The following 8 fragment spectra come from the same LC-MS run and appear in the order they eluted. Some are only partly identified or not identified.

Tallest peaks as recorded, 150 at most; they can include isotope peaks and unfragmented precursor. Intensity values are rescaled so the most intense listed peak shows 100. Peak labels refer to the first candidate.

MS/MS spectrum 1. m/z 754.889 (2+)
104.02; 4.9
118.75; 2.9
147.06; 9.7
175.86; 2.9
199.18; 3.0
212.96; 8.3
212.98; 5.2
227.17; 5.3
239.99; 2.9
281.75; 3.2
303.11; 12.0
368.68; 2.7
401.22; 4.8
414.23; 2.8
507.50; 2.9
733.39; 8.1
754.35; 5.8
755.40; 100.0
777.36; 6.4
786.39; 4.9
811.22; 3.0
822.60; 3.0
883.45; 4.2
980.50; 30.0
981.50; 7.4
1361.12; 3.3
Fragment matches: 786.39: y7; 883.45: y8 +P; 980.50: y9 +P; 227.17: b2 +IL; 401.22: b3 +C(+71.04); 199.18: a2; 981.50: y9 isotope
Assignment: ILC(+71.04)QPPPEIQN(+0.98)GK
Estimated probability: 0.75
Other contenders: ILC(+71.04)QPPPEIQ(+0.98)NGK (confidence 0.10)
The site of the modification is ambiguous.

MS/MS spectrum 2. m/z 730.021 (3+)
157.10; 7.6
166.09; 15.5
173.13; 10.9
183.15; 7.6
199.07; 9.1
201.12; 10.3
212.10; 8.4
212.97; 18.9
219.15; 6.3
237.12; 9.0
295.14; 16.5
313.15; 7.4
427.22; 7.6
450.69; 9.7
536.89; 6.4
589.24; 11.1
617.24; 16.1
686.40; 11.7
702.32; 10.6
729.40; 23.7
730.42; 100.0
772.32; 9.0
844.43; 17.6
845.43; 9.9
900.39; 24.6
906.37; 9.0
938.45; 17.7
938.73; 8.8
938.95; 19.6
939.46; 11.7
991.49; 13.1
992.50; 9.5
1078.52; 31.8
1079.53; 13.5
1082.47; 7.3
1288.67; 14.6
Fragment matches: 844.43: y8; 991.49: y9 +F; 1078.52: y10 +S; 1288.67: y12 +PL; 938.45: y17(2+); 313.15: b4; 772.32: b8; 900.39: b9 +Q; 295.14: b4-H2O; 173.13: LS-CO internal; 201.12: LS internal; 845.43: y8 isotope; 938.95: y17(2+) isotope; 939.46: y17(2+) 2nd isotope; 992.50: y9 isotope; 1079.53: y10 isotope
Assignment: AGPSPGSW(+31.99)QPLSFDGGAFHLK
Estimated probability: 0.35
Other contenders: something else (confidence 0.65)

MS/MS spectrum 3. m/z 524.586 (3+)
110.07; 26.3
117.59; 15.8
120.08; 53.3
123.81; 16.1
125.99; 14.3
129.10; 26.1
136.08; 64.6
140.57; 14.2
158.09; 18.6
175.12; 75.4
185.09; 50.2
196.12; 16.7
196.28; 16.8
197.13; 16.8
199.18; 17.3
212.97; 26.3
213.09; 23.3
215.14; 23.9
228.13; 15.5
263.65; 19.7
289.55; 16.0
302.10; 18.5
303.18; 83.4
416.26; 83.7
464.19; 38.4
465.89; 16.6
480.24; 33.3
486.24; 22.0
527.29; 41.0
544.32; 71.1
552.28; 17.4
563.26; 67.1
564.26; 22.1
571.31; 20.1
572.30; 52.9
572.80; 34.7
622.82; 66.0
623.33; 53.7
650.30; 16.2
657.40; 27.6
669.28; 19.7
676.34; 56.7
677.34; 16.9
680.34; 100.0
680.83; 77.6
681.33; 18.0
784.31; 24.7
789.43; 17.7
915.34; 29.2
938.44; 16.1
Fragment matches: nothing assigned
Assignment: unknown

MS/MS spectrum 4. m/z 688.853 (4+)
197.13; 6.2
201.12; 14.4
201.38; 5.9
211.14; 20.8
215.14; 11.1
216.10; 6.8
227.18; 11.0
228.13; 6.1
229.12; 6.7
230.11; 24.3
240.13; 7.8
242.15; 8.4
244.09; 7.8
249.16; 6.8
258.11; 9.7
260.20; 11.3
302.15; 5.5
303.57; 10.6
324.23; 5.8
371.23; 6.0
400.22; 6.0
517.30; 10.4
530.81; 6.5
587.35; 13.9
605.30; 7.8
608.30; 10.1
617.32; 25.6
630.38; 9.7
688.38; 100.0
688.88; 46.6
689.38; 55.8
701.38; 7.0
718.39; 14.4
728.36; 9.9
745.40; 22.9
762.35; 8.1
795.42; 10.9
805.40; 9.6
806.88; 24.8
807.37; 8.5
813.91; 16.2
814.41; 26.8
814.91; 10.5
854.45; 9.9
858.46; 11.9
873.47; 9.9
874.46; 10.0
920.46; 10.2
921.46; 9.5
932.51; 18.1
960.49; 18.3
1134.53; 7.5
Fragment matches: 260.20: y2 +IK; 517.30: y4 +QE; 630.38: y5 +L; 745.40: y6 +D; 873.47: y7 +Q; 960.49: y8 +S; 813.91: b14(2+); 371.23: y3-H2O; 240.13: b2-H2O; 805.40: b14-NH3(2+); 400.22: KGDV internal; 814.41: b14(2+) isotope; 814.91: b14(2+) 2nd isotope; 874.46: y7 isotope
Assignment: EKEELELLKGDVQDYSQDLQEIK isolated at M+3
Estimated probability: 0.90
Elemental formula: C119H193N29O45

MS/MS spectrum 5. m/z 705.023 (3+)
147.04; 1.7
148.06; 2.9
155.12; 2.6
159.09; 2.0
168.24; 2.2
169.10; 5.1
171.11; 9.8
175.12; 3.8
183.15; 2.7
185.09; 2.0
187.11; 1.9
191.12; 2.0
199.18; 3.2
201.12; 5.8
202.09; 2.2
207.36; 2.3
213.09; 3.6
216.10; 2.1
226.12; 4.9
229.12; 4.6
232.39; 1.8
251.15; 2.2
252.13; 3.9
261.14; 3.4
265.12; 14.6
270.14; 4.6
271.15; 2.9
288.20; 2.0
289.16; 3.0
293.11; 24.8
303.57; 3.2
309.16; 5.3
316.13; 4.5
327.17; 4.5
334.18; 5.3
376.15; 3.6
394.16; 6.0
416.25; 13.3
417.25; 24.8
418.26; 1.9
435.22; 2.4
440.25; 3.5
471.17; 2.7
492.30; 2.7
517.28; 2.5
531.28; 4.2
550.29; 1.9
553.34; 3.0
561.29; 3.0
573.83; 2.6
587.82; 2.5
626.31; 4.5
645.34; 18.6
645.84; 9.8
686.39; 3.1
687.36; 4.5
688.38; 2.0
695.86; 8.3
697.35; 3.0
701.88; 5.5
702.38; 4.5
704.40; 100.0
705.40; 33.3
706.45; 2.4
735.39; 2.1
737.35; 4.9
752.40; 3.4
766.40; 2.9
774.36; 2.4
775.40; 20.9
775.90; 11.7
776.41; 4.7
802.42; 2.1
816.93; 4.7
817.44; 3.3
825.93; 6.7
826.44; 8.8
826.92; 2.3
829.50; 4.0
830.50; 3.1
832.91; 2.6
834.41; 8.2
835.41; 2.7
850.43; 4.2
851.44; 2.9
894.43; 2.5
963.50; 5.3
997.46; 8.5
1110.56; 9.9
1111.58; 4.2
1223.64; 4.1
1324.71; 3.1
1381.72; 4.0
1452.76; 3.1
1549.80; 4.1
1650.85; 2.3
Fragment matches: 148.06: y1 +E; 261.14: y2 +I; 626.31: y5 +HLD; 697.35: y6 +A; 834.41: y7 +H; 997.46: y8 +Y; 1110.56: y9 +L; 1223.64: y10 +I; 1324.71: y11 +T; 1381.72: y12 +G; 1452.76: y13 +A; 1549.80: y14 +P; 775.40: y14(2+); 1650.85: y15 +T; 825.93: y15(2+); 171.11: b2 +GI; 334.18: b3 +Y; 766.40: y14-H2O(2+); 816.93: y15-H2O(2+); 226.12: PAG internal; 252.13: TPA-H2O internal; 270.14: TPA internal; 376.15: YET-H2O internal; 394.16: YET internal; 440.25: PAGTI internal; 775.90: y14(2+) isotope; 776.41: y14(2+) 2nd isotope; 817.44: y15-H2O(2+) isotope; 826.44: y15(2+) isotope; 835.41: y7 isotope
Assignment: GIYETPAGTILYHAHLDIE
Estimated probability: 0.99
Elemental formula: C97H145N23O30 | Cleavage: one end was not made by the enzyme

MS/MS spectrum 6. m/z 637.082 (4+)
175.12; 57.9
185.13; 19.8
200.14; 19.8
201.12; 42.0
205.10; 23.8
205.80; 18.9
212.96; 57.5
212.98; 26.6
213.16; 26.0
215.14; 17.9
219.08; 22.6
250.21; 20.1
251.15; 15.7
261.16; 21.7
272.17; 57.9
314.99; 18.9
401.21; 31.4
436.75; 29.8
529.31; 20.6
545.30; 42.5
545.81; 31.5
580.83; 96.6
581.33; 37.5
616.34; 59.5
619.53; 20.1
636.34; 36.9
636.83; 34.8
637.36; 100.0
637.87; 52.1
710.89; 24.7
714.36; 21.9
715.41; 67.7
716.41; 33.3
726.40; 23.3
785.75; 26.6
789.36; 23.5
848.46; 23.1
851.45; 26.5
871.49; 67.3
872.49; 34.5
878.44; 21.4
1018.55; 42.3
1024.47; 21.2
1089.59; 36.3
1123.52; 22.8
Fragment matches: 175.12: y1 +R; 401.21: y3 +PE; 529.31: y4 +K; 616.34: y5 +S; 715.41: y6 +V; 871.49: y8 +GV; 1018.55: y9 +F; 1089.59: y10 +A; 545.30: y10(2+); 580.83: y11(2+) +A; 710.89: y13(2+) +FL; 878.44: b8; 1123.52: b10 +C(+71.04)A; 185.13: LA internal; 205.10: FG internal; 261.16: FL internal; 545.81: y10(2+) isotope; 581.33: y11(2+) isotope; 716.41: y6 isotope; 872.49: y8 isotope
Assignment: VANILHDDC(+71.04)AFLAAFGVVSKPER isolated at M+2
Estimated probability: 0.98
Elemental formula: C114H179N31O33S

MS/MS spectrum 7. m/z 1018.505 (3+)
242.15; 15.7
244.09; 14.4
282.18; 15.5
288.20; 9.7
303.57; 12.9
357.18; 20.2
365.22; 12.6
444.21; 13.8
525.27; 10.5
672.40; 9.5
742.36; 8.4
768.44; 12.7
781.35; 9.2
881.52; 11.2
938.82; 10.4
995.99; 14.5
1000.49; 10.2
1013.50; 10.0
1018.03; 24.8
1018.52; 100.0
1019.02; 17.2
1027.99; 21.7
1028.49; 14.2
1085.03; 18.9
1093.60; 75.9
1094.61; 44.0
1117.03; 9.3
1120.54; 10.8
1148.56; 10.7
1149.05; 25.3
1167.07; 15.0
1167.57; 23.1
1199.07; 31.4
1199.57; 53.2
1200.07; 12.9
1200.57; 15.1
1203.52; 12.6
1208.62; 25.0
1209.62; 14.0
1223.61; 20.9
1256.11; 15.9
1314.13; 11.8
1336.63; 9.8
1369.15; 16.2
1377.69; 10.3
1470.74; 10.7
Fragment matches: 288.20: y2 +IR; 768.44: y6; 881.52: y7 +I; 1093.60: y9 +PD; 1208.62: y10 +D; 1470.74: y12 +YV; 1027.99: y17(2+); 1148.56: y20(2+) +GAL; 1199.07: y21(2+) +T; 995.99: y17-CH4SO(2+); 1167.07: y21-CH4SO(2+); 282.18: b3-H2O; 525.27: b5-H2O; 242.15: GAL internal; 357.18: IQD internal; 444.21: SIQD internal; 1028.49: y17(2+) isotope; 1094.61: y9 isotope; 1149.05: y20(2+) isotope; 1167.57: y21-CH4SO(2+) isotope; 1199.57: y21(2+) isotope; 1200.07: y21(2+) 2nd isotope; 1200.57: y21(2+) 3rd isotope; 1209.62: y10 isotope
Assignment: VSIQDITGALGQM(+15.99)HDYVDPDIFYAVIR isolated at M+1
Estimated probability: 0.60
Other contenders: VSIQDITGALGQ(+0.98)M(+15.99)HDYVDPDIFYAVIR (confidence 0.15); something else (confidence 0.25)
The 1 Da shift has two readings: isotope or deamidation.

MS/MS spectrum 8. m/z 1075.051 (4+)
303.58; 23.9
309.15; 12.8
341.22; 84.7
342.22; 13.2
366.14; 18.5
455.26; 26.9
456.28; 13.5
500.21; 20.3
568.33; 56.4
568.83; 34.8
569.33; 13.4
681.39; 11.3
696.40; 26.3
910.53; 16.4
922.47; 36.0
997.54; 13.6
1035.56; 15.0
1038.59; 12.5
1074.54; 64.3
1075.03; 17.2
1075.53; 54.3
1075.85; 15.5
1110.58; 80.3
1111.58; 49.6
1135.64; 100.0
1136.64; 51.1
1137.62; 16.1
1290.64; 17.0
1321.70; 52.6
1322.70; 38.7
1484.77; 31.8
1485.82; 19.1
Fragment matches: 341.22: y3 +PPK; 455.26: y4 +N; 696.40: y6 +LQ; 910.53: y8 +TI; 1038.59: y9 +Q; 1135.64: y10 +P; 568.33: y10(2+); 1321.70: y12 +GE; 1484.77: y13 +Y; 1110.58: b10; 1074.54: parent(4+); 309.15: NPP internal; 456.28: QTII internal; 500.21: PTWD internal; 681.39: PQTILQ internal; 342.22: y3 isotope; 568.83: y10(2+) isotope; 569.33: y10(2+) 2nd isotope; 1111.58: b10 isotope; 1136.64: y10 isotope; 1322.70: y12 isotope
Assignment: TTEIIHSTLNPTWDQTIIFDEIEIYGEPQTILQNPPK isolated at M+2
Estimated probability: 0.90
Elemental formula: C195H300N46O63

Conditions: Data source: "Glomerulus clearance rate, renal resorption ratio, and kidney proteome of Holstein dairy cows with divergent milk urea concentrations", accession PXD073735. The sample was prepared from Bos taurus. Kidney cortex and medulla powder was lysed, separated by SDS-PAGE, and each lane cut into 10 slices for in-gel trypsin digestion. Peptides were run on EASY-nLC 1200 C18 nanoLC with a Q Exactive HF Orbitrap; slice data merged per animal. The proteins were cleaved with trypsin. Run on Q Exactive HF.